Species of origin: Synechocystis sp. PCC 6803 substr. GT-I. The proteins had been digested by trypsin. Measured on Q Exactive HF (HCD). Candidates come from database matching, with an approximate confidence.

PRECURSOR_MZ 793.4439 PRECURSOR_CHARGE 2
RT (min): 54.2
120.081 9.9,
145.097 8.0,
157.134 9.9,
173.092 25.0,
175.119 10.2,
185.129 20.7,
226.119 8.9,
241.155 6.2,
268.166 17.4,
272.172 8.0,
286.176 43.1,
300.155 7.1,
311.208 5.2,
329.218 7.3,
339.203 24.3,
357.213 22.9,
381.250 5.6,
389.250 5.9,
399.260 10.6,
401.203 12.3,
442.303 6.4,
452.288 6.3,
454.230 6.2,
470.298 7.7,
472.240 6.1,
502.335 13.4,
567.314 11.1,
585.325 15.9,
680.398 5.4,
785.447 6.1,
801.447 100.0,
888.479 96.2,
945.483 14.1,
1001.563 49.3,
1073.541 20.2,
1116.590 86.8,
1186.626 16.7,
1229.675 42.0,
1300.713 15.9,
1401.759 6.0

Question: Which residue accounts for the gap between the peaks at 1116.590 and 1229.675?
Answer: The interval measures 113.085 and matches leucine or isoleucine (L/I), residue mass 113.084.

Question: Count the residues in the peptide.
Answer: It contains 15 residues.

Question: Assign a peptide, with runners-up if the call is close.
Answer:
  LATALDLSPSDITLR (confidence 0.99)

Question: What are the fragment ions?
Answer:
801.45: y7
888.48: y8
1116.59: y10
1001.56: y9
286.18: b3
1229.68: y11
173.09: int AT
339.20: b4-H2O
357.21: b4
185.13: b2
268.17: b3-H2O
585.33: b6
1300.71: y12
502.34: y4
401.20: int TALD
567.31: b6-H2O
175.12: y1
157.13: a2
145.10: int AT-CO
470.30: b5
329.22: a4
300.16: int ALD
442.30: a5
452.29: b5-H2O
785.45: b8
1401.76: y13
389.25: y3
680.40: b7-H2O